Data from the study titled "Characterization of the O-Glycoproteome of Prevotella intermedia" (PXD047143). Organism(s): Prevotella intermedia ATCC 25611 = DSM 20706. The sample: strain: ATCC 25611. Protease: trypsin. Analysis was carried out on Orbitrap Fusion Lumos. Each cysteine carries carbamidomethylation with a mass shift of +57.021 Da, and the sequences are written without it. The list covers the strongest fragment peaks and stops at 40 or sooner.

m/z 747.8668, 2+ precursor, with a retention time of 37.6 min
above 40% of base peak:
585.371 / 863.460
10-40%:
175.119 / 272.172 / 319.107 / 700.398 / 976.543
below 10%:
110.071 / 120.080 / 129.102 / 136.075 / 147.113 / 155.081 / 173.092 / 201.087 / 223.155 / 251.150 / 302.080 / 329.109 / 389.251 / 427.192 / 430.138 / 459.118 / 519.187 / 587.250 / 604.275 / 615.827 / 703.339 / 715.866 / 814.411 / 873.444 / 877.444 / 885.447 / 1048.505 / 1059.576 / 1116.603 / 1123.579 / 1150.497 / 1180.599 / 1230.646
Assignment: AENGM[Oxidation]IYDPVTIR (confident)
Mods: oxidation on M5
Share of listed intensity explained: 72%
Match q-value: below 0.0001
Protein match: Inosine-5'-monophosphate dehydrogenase (guaB, A0A0S3ULB8)
Residues whose order the peaks leave open: A1-E2, P9-V10, T11-I12
Marked peaks: 136.08 Imm-Y, 173.09 a2, 175.12 y1, 201.09 b2, 319.11 int(NGM[Oxidation]), 389.25 y3, 519.19 b5, 585.37 y5, 700.40 y6, 703.34 y12-H2O^2, 715.87 prec-CH4SO^2, 863.46 y7, 976.54 y8, 1059.58 y9-CH4SO, 1116.60 y10-CH4SO, 1123.58 y9, 1180.60 y10, 1230.65 y11-CH4SO